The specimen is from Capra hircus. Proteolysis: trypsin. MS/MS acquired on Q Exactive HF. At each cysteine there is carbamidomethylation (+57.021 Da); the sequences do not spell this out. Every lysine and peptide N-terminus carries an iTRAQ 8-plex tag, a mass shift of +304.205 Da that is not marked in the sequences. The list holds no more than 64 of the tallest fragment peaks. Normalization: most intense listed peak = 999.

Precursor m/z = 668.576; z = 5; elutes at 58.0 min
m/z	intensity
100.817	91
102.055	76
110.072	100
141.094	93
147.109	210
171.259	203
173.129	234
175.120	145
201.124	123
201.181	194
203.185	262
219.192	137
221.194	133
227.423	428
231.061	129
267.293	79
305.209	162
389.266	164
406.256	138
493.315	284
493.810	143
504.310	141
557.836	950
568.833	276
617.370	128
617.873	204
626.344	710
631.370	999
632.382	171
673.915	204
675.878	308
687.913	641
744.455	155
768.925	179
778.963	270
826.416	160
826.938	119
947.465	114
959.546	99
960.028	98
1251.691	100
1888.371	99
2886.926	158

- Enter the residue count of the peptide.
  Residue count: 21.

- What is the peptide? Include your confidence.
  TFKEFLLSLDDAVDETEAVKR 99%

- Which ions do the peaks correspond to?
  y1 at 175.120, y4^2 at 389.266, y6^2 at 504.310, y7^2 at 568.833, y8 at 1251.691, y8^2 at 626.344, y9^2 at 675.878, y11^2 at 768.925, y12^2 at 826.416, b1 at 406.256, b3^2 at 493.315, b4^2 at 557.836, b5^2 at 631.370, b6^2 at 687.913, b7^2 at 744.455, b11^2 at 959.546, b8-H2O^2 at 778.963, internal-LS-CO at 173.129, internal-LS at 201.124, internal-DD at 231.061, Imm-E at 102.055

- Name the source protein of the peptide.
  Serrate RNA effector molecule homolog (SRRT, A0A452E486), residues 151 to 171; the same sequence is also encoded elsewhere (other genes: 3).

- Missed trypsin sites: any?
  2 altogether: after K3 and K20.